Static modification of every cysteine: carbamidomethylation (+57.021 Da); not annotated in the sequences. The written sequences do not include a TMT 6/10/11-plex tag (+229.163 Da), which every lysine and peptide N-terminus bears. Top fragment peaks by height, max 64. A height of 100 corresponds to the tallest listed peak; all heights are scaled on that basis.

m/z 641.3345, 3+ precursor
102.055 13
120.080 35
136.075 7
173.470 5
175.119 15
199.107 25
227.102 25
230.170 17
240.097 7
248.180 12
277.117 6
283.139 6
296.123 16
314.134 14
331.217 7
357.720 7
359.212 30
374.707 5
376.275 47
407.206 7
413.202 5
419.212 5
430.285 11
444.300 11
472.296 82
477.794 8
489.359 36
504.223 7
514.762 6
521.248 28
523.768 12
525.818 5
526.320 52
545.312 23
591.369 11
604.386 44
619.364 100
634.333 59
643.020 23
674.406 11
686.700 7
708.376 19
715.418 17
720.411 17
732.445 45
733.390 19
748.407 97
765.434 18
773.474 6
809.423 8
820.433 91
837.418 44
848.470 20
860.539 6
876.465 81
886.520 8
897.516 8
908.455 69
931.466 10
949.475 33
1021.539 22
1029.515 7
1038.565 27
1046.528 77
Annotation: 102.06 = Imm-E | 120.08 = Imm-F | 175.12 = y1 | 199.11 = int PE-CO | 227.10 = int PE | 230.17 = whole tag | 277.12 = int FE | 296.12 = int PES-H2O | 314.13 = int PES | 331.22 = a1 | 359.21 = b1 | 407.21 = y3 | 413.20 = int PESV | 444.30 = a2 | 472.30 = b2 | 504.22 = y4-NH3 | 514.76 = y9-H2O^2+ | 521.25 = y4 | 523.77 = y9^2+ | 591.37 = a3 | 619.36 = b3 | 634.33 = y5 | 720.41 = a4 | 748.41 = b4 | 820.43 = y7 | 848.47 = a5 | 876.47 = b5 | 931.47 = y8-H2O | 949.48 = y8 | 1046.53 = y9
Candidate sequences:
1. EIFEQPESVINTMR (prob. 0.99)
Mods: only the fixed ones; Molecular formula: C81[13C]4H137N20[15N]O27S; Protein's organism: Chaetomium thermophilum; Precursor neutral mass: 1920.982 Da; Order not shown by the fragments: S8-V9, T12-M13

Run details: The sample was obtained from Thermochaetoides thermophila. The digestion used trypsin. Spectra were acquired by HCD fragmentation; the instrument was Q Exactive Plus.